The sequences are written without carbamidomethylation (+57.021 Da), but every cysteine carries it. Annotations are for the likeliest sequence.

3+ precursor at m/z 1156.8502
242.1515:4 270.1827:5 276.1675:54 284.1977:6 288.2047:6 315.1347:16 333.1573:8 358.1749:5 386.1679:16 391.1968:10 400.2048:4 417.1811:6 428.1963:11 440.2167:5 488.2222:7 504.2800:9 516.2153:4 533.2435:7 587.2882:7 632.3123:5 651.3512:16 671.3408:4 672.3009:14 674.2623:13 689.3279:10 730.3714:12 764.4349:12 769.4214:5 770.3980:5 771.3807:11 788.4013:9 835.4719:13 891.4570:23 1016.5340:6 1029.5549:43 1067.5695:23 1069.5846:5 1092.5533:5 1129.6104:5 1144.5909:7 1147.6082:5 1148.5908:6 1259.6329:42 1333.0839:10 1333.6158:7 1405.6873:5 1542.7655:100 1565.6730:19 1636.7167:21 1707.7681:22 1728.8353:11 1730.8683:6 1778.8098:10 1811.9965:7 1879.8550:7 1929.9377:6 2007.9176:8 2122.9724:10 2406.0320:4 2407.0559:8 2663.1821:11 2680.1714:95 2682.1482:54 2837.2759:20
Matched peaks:
| m/z | ion |
|---|---|
| 276.1675 | y2 |
| 391.1968 | y3 |
| 504.2800 | y4 |
| 651.3512 | y5 |
| 764.4349 | y6 |
| 835.4719 | y7 |
| 1029.5549 | y9 |
| 1144.5909 | y10 |
| 1565.6730 | y13 |
| 1636.7167 | y14 |
| 1707.7681 | y15 |
| 1778.8098 | y16 |
| 1879.8550 | y17 |
| 2007.9176 | y18 |
| 2122.9724 | y19 |
| 2837.2759 | y26 |
| 315.1347 | b3 |
| 386.1679 | b4 |
| 533.2435 | b5 |
| 632.3123 | b6 |
| 689.3279 | b7 |
| 788.4013 | b8 |
| 2407.0559 | y22-NH3 |
| 2663.1821 | y24-H2O |
| 516.2153 | b5-NH3 |
| 672.3009 | b7-NH3 |
| 770.3980 | b8-H2O |
| 771.3807 | b8-NH3 |
| 358.1749 | a4 |
| 333.1573 | int(NAF) |
| 417.1811 | int(GIMD) |
| 428.1963 | int(PCGI) |
| 488.2222 | int(IMDQ) |
Best match: AENAFVGVPCGIMDQTAAACCTDGHALFLDTR (prob. 99%)
PTMs: only the fixed ones
Formula: C145H226N42O49S4
Monoisotopic mass: 3467.5367 Da
Precursor error: -2.3 ppm
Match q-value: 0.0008
From protein: Galactokinase (galK, A0ABY3ZA23)
Protein positions: 173-204
Precursor neutral mass: 3467.529 Da

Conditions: The material is from Streptomyces rimosus subsp. rimosus. Recorded for this sample: material: cells. The digestion used trypsin. The spectra were recorded on Q Exactive HF. Where isotope peaks gave a fragment's charge, it was converted to its singly charged m/z.